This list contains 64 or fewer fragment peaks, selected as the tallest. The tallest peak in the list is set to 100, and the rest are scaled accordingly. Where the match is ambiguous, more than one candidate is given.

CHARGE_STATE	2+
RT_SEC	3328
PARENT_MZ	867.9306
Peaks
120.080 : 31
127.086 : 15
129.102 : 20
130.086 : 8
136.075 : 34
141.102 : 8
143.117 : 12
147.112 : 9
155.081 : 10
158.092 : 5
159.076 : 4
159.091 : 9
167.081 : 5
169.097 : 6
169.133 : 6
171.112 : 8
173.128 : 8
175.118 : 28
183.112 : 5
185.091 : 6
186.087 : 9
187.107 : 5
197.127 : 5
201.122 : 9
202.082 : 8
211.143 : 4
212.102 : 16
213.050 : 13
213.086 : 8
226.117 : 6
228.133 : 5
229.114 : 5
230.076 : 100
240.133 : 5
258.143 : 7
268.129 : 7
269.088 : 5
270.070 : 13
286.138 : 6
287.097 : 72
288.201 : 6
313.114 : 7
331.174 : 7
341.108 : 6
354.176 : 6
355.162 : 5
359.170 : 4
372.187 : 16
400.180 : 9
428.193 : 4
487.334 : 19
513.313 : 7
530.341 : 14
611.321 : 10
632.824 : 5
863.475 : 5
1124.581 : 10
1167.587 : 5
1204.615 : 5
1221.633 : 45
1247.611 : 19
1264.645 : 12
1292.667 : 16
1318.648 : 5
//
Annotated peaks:
y1: 175.118
y2: 288.201
y4: 530.341
y10: 1167.587
y11: 1264.645
y11++: 632.824
b2: 230.076
b3: 287.097
b4: 400.180
y1-NH3: 158.092
y4-NH3: 513.313
y11-NH3: 1247.611
y12-NH3: 1318.648
b2-NH3: 213.050
b3-H2O: 269.088
b3-NH3: 270.070
a2: 202.082
a4: 372.187
PG-CO internal: 127.086
AP-CO internal: 141.102
GI-CO internal: 143.117
PG internal: 155.081
AP internal: 169.097
GI internal: 171.112
PGG internal: 212.102
APG internal: 226.117
DGI internal: 286.138
PGGF internal: 359.170
imm(F): 120.080
First choice: NDGIAPGGFNFDAK(+43.01)LR (about even, 50%) / none of these (about even, 50%)

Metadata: The sample was digested using trypsin. The technique used to fragment the peptides was HCD.